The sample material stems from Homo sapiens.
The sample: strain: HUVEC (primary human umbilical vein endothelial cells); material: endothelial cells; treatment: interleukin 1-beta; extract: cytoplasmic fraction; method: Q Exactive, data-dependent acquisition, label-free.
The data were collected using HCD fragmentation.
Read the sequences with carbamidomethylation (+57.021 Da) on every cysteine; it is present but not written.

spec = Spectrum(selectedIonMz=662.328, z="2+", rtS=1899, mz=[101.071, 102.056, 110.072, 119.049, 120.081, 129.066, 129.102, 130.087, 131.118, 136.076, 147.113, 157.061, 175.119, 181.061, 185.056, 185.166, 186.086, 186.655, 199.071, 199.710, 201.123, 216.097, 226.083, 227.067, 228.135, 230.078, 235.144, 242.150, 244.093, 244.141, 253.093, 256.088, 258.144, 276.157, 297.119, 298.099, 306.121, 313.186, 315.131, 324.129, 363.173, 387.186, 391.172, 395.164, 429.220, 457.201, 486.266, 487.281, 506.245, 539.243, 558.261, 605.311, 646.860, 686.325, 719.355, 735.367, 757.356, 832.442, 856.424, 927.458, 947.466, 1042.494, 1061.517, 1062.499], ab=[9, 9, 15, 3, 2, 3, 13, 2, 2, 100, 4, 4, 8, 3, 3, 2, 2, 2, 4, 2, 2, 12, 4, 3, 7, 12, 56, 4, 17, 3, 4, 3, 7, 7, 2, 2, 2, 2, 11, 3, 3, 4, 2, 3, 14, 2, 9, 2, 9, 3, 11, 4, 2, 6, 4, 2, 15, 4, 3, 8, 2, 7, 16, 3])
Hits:
1. YVNN(+0.98)LNVTEEK (90%)
2. YVN(+0.98)NLNVTEEK (5%)
Modified residues: deamidation on N4 | Share of listed intensity explained: 53% | Bond coverage: 8 of 10 | Taxon: Homo sapiens | Stretches of unproven order: Y1-V2, T8-E9
Peak identities, taking the likeliest candidate:
  102.056 imm(E)
  129.102 y1-18
  130.087 y1-17
  136.076 imm(Y)
  147.113 y1
  201.123 internal-VT
  228.135 internal-LN
  230.078 internal-NN(+0.98)
  235.144 a2
  258.144 y2-18
  276.157 y2
  387.186 y3-18
  457.201 internal-NN(+0.98)LN
  506.245 y4
  605.311 y5
  719.355 y6
  832.442 y7
  947.466 y8
  1061.517 y9